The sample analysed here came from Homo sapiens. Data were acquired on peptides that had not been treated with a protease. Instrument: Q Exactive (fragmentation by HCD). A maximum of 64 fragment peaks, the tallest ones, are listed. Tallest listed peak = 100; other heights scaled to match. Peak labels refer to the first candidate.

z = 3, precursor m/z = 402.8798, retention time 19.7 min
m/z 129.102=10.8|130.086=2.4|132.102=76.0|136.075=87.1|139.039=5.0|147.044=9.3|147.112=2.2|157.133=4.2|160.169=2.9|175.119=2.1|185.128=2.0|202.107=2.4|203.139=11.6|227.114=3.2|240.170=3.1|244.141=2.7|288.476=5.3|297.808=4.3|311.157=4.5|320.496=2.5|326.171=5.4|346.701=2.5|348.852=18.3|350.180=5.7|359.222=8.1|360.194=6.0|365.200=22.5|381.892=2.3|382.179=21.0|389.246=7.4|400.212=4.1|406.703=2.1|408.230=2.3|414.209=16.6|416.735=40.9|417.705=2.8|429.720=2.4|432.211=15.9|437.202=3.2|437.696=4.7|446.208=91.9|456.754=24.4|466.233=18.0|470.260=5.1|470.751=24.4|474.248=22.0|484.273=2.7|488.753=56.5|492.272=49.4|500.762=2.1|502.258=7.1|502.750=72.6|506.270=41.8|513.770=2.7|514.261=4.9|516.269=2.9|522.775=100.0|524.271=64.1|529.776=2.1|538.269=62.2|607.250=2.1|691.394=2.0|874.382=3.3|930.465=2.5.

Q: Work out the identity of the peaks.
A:
- y1 +L, 132.102
- y2 +A, 203.139
- b2 +SR, 244.141
- b5 +M[Oxidation]SE, 607.250
- b6++ +R, 382.179
- b7++ +Q, 446.208
- b8++ +L, 502.750
- b9++ +A, 538.269
- y2-H2O, 185.128
- b2-NH3, 227.114
- b4-CH4SO, 414.209
- b7-NH3, 874.382
- b7-H2O++, 437.202
- b7-NH3++, 437.696

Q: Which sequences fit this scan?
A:
#1 SRM[Oxidation]SERQLAL | 99%

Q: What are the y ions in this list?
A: y1 and y2.

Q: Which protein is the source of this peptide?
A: Coronin-1C (CORO1C, Q9ULV4), residues 238 to 247 (not unique: other genes encoding it, 2).

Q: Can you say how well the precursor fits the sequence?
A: m/z calculated: 402.8802. Resulting error: -0.9 ppm.

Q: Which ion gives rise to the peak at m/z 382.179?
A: Ion b6++ is the peak at m/z 382.179: the first 6 residues (SRMSER), charge 2+.